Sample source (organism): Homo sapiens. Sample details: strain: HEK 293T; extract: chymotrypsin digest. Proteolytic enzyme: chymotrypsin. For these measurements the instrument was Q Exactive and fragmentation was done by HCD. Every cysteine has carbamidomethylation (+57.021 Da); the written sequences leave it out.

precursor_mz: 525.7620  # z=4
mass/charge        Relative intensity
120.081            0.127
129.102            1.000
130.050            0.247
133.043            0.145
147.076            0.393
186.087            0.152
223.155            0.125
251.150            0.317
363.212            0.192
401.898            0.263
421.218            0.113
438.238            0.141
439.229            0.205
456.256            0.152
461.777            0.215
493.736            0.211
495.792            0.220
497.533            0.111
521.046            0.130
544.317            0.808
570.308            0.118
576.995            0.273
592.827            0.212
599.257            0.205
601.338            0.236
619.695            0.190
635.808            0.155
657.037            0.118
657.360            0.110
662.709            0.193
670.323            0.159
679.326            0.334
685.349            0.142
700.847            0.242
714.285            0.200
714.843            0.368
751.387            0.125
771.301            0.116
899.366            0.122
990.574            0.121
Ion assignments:
  438.24 y4
  990.57 y9
  495.79 y9^2
  544.32 y10^2 +P
  363.21 y10^3
  601.34 y11^2 +N
  751.39 y14^2 +DGQ
  251.15 b2 +HL
  439.23 b4 +ST
  599.26 b5 +C
  714.29 b6 +D
  771.30 b7 +G
  899.37 b8 +Q
  592.83 y11-17^2
  421.22 b4-18
  223.16 a2
  120.08 Imm-F
  133.04 Imm-C(cam)
Interpretation: HLSTCDGQNPPKKQAGSKF
P(correct): 0.99
Alternative assignments: nothing close
Modified residues: only the fixed ones
Elemental formula: C89H142N28O29S
Monoisotopic mass: 2099.0218 Da
Intensity explained: 41%
Cleavages seen: 9 of 18
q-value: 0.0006
Cleavage: one end was not made by the enzyme
Order taken from the database: H1-L2, S3-T4, P11-A15, G16-F19